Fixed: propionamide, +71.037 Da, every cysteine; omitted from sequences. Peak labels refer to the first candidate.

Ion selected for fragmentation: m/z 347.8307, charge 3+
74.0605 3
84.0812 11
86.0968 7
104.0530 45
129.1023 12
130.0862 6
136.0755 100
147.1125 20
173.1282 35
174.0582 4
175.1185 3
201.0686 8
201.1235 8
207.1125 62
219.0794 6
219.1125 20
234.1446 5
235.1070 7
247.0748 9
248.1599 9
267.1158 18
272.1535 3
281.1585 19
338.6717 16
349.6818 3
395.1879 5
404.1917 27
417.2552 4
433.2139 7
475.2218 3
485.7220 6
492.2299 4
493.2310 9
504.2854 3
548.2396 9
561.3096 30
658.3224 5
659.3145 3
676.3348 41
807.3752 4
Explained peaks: y1 at 147.1125, y1^2+ at 74.0605, y3 at 417.2552, y4 at 504.2854, y5 at 561.3096, y5^2+ at 281.1585, y6 at 676.3348, y6^2+ at 338.6717, y7 at 807.3752, y7^2+ at 404.1917, y8^2+ at 485.7220, b2 at 235.1070, y1-18 at 129.1023, y1-17 at 130.0862, y5-18^2+ at 272.1535, y6-18 at 658.3224, y6-17 at 659.3145, y7-18^2+ at 395.1879, a2 at 207.1125, internal MD-28 at 219.0794, internal MD at 247.0748, Imm-K-17 at 84.0812, Imm-M at 104.0530, Imm-Y at 136.0755
Proposed peptide: AYMDGSNRK
Match probability: 99%
Other candidates: -
Molecular formula: C42H68N14O15S
Mass error: -0.6 ppm
Bonds covered: 7 of 8
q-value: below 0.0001
Source protein: Low-density lipoprotein receptor-related protein 2 (LRP2, F1N6H1)
Protein positions: 542-550
Taxon: Bos taurus
Neutral mass: 1040.470 Da

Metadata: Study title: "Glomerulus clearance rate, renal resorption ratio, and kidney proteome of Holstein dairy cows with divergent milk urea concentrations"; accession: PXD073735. Derived from Bos taurus. Experimental condition: strain: German Holstein; material: kidney cortex and medulla; medium: total mixed ration, 15% crude protein. Cleaved with trypsin. MS instrument: Q Exactive HF.